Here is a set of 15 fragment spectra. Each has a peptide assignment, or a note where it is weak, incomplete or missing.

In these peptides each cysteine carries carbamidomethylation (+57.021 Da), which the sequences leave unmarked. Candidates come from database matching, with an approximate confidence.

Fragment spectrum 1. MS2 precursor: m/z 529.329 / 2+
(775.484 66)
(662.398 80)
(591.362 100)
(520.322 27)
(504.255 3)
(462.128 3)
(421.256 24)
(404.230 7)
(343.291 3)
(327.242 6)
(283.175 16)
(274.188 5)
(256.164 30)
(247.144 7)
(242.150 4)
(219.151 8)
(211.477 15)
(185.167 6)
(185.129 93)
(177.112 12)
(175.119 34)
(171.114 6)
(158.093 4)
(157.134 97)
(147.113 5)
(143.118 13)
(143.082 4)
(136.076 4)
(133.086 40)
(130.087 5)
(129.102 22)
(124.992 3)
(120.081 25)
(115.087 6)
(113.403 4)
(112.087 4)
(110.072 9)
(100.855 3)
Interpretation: unassigned

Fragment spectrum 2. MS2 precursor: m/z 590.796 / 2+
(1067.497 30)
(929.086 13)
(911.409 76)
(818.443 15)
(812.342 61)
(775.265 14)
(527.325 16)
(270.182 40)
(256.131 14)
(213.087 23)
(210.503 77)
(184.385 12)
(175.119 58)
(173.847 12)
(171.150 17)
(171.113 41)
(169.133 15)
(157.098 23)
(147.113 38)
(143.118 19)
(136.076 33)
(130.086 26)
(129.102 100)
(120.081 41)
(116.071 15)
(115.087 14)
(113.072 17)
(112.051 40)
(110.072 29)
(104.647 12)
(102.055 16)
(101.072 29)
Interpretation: LGVVDEETYR (fairly high, 90%)
Identified fragments: 102.055 E immonium; 136.076 Y immonium; 143.118 a2; 171.113 b2; 175.119 y1; 270.182 b3; 812.342 y6; 911.409 y7; 1067.497 y9

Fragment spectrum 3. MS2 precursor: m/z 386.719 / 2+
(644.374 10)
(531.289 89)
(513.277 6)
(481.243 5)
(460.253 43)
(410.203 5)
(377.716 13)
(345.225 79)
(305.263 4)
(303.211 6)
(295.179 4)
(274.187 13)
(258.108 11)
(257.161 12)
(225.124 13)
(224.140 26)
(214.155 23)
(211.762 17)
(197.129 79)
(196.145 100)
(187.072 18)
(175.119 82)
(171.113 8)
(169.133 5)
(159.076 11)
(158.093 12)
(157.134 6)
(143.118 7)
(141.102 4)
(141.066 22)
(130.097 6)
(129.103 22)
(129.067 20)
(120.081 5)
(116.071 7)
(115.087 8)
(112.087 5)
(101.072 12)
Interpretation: QLADAVR (high, 99%)
Identified fragments: 101.072 a1; 112.087 R-NH3 immonium; 143.118 int. AV-CO; 158.093 y1-NH3; 159.076 int. AD-CO; 171.113 int. AV; 175.119 y1; 187.072 int. AD; 214.155 a2; 224.140 b2-H2O; 225.124 b2-NH3; 257.161 y2-NH3; 258.108 int. ADA; 274.187 y2; 295.179 b3-H2O; 345.225 y3; 377.716 precursor-H2O²⁺; 410.203 b4-H2O; 460.253 y4; 481.243 b5-H2O; 513.277 y5-H2O; 531.289 y5; 644.374 y6

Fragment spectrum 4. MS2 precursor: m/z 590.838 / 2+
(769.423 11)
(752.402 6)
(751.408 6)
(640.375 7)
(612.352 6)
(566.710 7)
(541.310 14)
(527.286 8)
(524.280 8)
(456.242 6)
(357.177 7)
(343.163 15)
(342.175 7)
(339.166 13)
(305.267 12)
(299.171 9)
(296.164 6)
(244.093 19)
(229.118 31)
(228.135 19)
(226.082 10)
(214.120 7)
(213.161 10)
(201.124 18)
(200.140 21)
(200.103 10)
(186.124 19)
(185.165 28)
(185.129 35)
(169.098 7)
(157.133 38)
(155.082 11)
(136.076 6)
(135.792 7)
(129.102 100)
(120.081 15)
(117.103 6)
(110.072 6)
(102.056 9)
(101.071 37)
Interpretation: unknown

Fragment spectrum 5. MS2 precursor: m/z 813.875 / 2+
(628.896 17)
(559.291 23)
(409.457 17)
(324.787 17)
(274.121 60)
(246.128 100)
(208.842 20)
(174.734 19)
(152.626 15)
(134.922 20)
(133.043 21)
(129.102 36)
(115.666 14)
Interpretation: CLLSSYATGDSPNNK (low, 60%)
Identified fragments: 129.102 y1-H2O; 133.043 a1; 246.128 a2; 274.121 b2; 559.291 y5

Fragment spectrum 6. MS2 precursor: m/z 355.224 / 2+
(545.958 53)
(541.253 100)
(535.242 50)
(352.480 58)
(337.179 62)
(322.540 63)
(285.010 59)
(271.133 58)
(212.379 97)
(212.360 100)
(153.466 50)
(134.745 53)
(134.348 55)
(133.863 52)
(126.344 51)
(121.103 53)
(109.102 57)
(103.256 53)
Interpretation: no peptide assigned

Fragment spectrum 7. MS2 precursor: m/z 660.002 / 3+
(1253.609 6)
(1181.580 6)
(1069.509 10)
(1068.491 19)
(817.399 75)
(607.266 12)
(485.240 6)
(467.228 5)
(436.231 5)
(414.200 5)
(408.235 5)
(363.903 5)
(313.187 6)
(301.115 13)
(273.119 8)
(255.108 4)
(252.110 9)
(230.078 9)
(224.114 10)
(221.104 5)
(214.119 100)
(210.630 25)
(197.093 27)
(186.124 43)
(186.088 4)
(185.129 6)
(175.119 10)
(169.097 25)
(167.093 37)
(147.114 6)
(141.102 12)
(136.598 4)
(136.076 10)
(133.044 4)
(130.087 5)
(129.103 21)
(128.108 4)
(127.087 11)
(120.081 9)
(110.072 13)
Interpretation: unknown

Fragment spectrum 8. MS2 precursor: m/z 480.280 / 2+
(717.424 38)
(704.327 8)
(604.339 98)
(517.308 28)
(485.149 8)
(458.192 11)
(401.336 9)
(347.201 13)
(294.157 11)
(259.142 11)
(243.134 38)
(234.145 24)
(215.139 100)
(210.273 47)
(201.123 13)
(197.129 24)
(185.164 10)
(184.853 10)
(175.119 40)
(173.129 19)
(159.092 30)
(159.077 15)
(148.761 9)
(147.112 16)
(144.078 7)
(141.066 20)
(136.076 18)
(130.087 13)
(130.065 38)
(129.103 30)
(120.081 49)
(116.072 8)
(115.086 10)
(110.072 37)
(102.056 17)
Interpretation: ELISGLATR (fairly high, 90%)
Identified fragments: 102.056 a1; 173.129 int. IS-CO; 175.119 y1; 201.123 int. IS; 215.139 a2; 243.134 b2; 259.142 y2-NH3; 294.157 y6-NH3²⁺; 347.201 y3; 517.308 y5; 604.339 y6; 717.424 y7

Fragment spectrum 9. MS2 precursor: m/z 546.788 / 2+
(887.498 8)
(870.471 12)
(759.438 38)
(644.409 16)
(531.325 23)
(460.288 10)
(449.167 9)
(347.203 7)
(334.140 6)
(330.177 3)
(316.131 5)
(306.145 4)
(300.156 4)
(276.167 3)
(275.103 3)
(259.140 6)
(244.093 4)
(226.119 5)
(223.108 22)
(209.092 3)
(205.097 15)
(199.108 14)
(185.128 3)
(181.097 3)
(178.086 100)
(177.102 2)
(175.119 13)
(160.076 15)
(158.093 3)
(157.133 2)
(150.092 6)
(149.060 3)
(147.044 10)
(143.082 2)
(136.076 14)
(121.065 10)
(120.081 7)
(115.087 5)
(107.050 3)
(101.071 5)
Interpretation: no peptide assigned

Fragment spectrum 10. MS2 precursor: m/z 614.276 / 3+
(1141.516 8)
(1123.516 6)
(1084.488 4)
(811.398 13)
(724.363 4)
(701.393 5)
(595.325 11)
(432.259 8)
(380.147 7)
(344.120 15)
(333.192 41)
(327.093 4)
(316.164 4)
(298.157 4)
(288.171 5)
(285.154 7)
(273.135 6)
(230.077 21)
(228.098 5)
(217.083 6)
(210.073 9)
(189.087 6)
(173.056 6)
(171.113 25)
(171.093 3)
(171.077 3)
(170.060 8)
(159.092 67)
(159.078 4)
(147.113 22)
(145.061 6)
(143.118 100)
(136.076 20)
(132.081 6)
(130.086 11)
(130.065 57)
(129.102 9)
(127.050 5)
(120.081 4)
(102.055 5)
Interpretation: no peptide assigned

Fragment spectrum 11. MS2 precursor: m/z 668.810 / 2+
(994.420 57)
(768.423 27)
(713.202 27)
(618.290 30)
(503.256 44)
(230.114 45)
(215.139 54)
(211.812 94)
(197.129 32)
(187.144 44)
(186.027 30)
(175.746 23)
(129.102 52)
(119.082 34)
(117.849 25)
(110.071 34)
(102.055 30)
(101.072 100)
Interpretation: ITQFNDDGAERA (fairly high, 90%)
Identified fragments: 101.072 Q immonium; 102.055 E immonium; 187.144 a2; 197.129 b2-H2O; 215.139 b2; 503.256 y5; 618.290 y6; 994.420 y9

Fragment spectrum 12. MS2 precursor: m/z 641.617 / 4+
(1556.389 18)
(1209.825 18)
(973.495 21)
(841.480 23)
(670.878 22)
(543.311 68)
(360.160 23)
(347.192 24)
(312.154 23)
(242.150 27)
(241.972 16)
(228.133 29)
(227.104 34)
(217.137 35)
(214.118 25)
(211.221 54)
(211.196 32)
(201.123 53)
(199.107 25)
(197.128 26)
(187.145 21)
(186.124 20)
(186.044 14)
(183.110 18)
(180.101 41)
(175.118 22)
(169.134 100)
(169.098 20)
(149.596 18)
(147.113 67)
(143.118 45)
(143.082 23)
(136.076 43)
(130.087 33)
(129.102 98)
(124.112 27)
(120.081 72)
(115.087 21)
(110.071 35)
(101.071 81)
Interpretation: KALSAKDAQELLAIQAAAVQPVAEK (low, 60%)
Identified fragments: 101.071 Q immonium; 129.102 y1-H2O; 130.087 y1-NH3; 147.113 y1; 183.110 b2-NH3; 347.192 y3; 543.311 y5; 841.480 y8

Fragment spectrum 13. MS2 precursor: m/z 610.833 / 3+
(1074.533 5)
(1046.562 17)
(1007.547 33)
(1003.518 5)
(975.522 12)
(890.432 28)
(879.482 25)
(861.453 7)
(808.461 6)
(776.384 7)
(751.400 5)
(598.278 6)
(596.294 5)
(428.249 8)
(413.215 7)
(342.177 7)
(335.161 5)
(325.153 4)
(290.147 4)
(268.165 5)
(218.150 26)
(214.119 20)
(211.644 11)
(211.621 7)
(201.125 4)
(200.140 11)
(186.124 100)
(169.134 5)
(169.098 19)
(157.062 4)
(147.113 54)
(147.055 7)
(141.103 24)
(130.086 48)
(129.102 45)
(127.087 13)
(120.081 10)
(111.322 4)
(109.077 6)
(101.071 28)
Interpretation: no peptide assigned

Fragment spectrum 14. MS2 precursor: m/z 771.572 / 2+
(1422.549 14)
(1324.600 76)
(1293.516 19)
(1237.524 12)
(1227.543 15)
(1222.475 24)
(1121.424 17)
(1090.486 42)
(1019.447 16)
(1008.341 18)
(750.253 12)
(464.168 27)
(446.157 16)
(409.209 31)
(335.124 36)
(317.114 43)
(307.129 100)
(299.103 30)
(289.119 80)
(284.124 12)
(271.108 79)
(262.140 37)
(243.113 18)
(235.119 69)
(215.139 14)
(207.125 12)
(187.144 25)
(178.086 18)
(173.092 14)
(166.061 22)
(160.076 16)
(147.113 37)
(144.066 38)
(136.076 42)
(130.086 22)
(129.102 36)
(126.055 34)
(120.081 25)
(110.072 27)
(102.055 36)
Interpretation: unknown

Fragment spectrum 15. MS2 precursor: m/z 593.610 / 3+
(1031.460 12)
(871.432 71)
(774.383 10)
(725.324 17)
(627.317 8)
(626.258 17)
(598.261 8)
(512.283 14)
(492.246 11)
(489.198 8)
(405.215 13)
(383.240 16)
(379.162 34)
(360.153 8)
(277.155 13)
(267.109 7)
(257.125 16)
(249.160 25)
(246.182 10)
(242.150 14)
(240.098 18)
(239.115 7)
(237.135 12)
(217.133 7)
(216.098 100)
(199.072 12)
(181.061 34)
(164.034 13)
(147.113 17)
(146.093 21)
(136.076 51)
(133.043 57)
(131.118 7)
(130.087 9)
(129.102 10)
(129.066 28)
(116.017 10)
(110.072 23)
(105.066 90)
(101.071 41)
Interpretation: none found

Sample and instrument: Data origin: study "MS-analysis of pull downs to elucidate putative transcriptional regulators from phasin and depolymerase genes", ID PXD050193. Taxon: Cupriavidus necator H16. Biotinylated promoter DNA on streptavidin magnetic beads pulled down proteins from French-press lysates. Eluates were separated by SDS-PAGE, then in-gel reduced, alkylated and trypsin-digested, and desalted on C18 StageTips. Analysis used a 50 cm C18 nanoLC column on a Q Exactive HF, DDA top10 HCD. Digestion enzyme: trypsin. MS/MS acquired on Q Exactive HF. Processing: isotope clusters collapsed and converted to charge 1; other peaks left as measured.